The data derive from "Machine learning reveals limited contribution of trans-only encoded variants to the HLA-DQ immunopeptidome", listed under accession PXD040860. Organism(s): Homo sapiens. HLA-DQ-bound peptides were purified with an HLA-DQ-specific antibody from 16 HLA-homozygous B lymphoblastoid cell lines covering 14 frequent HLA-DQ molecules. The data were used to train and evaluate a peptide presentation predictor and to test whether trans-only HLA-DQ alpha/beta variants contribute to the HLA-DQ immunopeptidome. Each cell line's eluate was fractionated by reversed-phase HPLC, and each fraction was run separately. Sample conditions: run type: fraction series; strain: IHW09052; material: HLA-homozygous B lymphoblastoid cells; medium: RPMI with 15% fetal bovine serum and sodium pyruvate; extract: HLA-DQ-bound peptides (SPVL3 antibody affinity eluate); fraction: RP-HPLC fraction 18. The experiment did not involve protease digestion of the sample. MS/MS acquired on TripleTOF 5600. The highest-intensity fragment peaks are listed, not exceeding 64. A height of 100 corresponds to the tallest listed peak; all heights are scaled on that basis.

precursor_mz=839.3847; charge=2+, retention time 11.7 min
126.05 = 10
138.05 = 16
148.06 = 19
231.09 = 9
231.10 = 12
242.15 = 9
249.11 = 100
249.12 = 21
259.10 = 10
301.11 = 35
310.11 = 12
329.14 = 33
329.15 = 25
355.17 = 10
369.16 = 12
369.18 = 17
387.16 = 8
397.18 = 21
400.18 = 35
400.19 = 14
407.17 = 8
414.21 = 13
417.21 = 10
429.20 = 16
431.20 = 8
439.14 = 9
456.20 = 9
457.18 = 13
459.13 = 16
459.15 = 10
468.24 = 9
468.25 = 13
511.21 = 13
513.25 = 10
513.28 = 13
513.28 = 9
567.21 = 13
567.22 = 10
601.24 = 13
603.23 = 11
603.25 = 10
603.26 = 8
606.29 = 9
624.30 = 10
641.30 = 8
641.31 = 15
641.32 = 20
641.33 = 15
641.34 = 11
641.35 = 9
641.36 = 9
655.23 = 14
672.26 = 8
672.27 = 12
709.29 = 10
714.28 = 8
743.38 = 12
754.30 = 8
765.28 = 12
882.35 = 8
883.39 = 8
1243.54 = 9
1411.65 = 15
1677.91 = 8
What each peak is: 148.06: y1 +E; 249.11: y2 +T; 329.15: b3 +VDN; 400.18: b4 +A; 513.28: b5 +L; 641.32: b6 +Q; 1243.54: b12; 231.10: y2-H2O; 417.21: y4-H2O; 624.30: b6-NH3; 1411.65: b14-H2O; 259.10: internal SGN; 387.16: internal QSGN
Suggested sequence: VDNALQSGNSQESVTE
Estimated confidence: very likely
Close rivals: n/a
Modifications: none | Calculated monoisotopic mass: 1676.7489 Da | Backbone bonds with an ion: 7 of 15 | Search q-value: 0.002 | Precursor neutral mass: 1676.755 Da | Order not fixed by the main ion series: V1-N3, S7-E12, S13-V14